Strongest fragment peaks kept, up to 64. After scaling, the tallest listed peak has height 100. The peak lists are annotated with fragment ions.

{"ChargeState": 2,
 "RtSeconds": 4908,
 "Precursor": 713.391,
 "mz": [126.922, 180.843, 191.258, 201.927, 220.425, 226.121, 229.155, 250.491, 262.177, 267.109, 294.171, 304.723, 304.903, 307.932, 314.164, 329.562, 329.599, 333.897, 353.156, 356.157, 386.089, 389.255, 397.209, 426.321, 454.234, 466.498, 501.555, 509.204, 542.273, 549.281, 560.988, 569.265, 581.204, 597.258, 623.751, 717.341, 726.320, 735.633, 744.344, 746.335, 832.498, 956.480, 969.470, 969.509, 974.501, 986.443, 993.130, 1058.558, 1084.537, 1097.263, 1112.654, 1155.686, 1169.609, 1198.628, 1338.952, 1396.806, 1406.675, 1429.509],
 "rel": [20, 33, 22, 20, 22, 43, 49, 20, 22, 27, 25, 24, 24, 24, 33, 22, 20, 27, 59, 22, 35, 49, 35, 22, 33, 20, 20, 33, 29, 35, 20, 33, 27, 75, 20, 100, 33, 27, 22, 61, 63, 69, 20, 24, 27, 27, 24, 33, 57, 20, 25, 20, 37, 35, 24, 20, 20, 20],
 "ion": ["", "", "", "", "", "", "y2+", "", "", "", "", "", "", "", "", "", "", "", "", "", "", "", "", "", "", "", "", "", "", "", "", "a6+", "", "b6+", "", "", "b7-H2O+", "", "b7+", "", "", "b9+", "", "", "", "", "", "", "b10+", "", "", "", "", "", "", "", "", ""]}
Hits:
1) DSTVHGFLVQLPL (very likely)
Molecular formula: C66H104N16O19; Theoretical neutral mass: 1424.7664 Da; Bonds covered: 5 of 12; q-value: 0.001; Precursor neutral mass: 1424.767 Da

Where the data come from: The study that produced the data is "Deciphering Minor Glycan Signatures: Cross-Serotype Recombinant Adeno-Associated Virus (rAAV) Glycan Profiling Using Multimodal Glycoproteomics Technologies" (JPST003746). Sample conditions: organism: adeno-associated virus (recombinant vector); strain: AAV serotype 5; material: purified recombinant AAV vector preparation. Proteolysis was carried out with Asp-N. These spectra were measured on timsTOF fleX MALDI-2.